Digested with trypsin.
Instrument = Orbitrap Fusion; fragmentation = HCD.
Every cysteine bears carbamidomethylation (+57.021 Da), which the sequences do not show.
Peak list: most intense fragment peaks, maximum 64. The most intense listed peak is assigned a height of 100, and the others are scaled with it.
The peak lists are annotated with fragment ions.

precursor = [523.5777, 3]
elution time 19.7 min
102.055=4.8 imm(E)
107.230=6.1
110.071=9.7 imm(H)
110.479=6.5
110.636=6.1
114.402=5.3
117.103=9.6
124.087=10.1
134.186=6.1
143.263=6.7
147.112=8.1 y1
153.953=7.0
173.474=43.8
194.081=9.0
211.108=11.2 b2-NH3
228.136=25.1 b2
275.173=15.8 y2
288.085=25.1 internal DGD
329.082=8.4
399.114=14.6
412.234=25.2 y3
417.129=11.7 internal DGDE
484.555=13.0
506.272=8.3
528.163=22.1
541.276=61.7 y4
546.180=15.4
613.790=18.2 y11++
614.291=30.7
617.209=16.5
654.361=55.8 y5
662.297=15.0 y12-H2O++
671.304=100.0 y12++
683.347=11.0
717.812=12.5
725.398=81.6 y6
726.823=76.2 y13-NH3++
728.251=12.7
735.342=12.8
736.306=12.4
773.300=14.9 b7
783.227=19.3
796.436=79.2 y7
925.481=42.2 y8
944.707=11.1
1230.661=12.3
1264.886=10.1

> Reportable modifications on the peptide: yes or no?
No reportable modification.

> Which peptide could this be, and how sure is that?
VQDGDEEAAIEHQK
Assignment confidence: 99%

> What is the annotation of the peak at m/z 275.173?
Assignment for m/z 275.173: y2, i.e. the last 2 residues (QK), charge 1+.

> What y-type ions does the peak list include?
y1, y2, y3, y4, y5, y6, y7, y8, y11 and y12.

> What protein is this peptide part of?
Tubulin-specific chaperone A (alp31, B6K206), residues 39 to 52.